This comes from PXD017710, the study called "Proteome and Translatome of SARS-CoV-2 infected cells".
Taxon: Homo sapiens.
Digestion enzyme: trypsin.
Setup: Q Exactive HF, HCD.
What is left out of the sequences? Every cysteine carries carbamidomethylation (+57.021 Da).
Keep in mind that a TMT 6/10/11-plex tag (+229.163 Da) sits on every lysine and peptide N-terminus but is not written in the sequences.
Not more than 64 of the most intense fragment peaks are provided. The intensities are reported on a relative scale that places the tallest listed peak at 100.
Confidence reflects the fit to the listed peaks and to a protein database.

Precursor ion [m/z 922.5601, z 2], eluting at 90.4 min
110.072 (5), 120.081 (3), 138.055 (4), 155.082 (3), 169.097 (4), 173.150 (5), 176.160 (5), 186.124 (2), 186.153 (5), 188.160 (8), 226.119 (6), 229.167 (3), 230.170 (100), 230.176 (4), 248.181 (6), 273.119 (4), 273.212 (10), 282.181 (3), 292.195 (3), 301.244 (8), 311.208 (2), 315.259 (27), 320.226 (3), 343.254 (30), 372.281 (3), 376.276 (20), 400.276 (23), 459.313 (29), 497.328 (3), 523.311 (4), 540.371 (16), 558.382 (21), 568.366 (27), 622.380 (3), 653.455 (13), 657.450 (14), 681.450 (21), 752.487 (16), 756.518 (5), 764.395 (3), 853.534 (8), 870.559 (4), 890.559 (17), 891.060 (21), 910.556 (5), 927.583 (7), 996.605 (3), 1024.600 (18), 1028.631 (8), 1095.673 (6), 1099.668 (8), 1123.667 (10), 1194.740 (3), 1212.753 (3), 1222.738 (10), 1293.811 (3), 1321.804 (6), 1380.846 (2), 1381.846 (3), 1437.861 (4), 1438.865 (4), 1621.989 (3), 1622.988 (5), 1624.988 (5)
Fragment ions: y1 376.276 | y2 523.311 | y3 622.380 | b1 343.254 | b2 400.276 | b3 497.328 | b4 568.366 | b5 681.450 | b6 752.487 | b7 853.534 | b8 910.556 | b9 1024.600 | b10 1123.667 | b11 1222.738 | b12 1321.804 | y2-64 459.313 | y3-64 558.382 | y4-64 657.450 | y5-64 756.518 | y6-64 870.559 | y7-64 927.583 | y8-64 1028.631 | y9-64 1099.668 | y10-64 1212.753 | y12-64 1380.846 | y13-64 1437.861 | a1 315.259 | a2 372.281 | a4 540.371 | a5 653.455 | a9 996.605 | a10 1095.673 | a11 1194.740 | a12 1293.811 | p-64^2+ 890.559 | int. GPA 226.119 | int. TGN 273.119 | int. PAL 282.181 | whole tag 230.170 | p-64^2+ iso1 891.060 | y12-64 iso1 1381.846 | y13-64 iso1 1438.865
Peptide call: LGPALATGNVVVM[+15.9949]K
Confidence in the match: 0.99
Mods: oxidation on M13
Formula: C77[13C]8H148N18[15N]2O22S
Monoisotopic mass: 1843.1007 Da
Mass error: +2.7 ppm
Intensity explained: 85%
Cleavages seen: 13 of 13
Source protein: Aldehyde dehydrogenase, mitochondrial (ALDH2, P05091)
Observed mass: 1843.106 Da